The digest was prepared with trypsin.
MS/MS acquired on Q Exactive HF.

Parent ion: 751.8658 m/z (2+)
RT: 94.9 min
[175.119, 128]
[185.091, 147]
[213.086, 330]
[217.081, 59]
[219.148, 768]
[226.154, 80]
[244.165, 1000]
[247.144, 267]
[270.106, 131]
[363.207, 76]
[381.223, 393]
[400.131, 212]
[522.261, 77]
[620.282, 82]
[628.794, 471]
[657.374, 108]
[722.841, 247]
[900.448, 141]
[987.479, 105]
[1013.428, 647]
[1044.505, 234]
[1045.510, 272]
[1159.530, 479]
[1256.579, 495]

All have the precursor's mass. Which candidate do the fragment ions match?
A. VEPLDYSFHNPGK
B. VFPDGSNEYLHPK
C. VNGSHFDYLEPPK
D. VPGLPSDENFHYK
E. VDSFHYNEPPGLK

VFPDGSNEYLHPK, listed as B.

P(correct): 0.99
Matched peaks:
244.165: y2
219.148: a2
1256.579: y11
1159.530: y10
628.794: y11++
381.223: y3
213.086: PD internal
1045.510: y9 M+1
247.144: b2
1044.505: y9
185.091: PD-CO internal
900.448: y7
270.106: PDG internal
657.374: y5
987.479: y8
620.282: y11-NH3++
226.154: y2-H2O